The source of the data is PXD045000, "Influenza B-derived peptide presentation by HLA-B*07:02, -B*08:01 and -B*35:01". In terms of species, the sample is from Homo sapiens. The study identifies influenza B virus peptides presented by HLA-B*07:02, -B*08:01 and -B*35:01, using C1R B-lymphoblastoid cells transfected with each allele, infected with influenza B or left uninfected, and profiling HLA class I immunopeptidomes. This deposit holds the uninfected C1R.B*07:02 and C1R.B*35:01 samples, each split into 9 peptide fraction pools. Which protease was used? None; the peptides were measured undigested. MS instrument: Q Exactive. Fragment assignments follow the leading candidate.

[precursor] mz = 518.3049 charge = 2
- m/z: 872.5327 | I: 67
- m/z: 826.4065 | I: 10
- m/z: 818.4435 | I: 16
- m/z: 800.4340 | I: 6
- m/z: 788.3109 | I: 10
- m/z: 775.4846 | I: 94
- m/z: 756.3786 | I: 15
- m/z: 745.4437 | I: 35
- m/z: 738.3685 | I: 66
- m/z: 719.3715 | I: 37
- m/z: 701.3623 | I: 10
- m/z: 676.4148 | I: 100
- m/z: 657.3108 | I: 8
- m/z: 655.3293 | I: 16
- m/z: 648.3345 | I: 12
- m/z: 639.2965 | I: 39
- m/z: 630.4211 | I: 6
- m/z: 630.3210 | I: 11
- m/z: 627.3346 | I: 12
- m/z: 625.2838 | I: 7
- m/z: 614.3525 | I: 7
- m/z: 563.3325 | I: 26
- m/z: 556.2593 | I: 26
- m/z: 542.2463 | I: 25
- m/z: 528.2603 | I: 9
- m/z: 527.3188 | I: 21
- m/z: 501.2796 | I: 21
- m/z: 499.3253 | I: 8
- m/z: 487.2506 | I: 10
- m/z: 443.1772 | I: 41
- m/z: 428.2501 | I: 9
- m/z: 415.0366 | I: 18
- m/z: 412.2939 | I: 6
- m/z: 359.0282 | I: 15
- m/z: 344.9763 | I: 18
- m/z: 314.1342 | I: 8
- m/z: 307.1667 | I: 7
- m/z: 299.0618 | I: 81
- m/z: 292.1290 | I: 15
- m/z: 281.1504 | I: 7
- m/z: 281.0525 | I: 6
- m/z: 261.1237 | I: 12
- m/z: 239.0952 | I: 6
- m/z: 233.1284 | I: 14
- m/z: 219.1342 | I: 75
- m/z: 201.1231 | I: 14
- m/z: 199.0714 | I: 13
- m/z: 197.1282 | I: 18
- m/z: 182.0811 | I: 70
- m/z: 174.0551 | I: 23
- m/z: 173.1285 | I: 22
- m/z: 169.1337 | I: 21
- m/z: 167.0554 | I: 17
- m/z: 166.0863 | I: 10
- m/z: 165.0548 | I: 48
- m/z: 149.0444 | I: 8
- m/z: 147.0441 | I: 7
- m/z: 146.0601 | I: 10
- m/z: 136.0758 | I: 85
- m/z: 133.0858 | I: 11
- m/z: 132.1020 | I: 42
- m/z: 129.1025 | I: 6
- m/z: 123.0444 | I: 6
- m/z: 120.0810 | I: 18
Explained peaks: y1 at 132.10, y4 at 563.33, y5 at 676.41, y6 at 775.48, y7 at 872.53, b2 at 261.12, a2 at 233.13, Imm-F at 120.08, Imm-Y at 136.08
Peptide: YPVLFQRI (good)
Modified residues: none
Elemental formula: C51H78N12O11
Calculated mass: 1034.5913 Da
Error: +3.8 ppm
Matched intensity: 30%
Precursor neutral mass: 1034.595 Da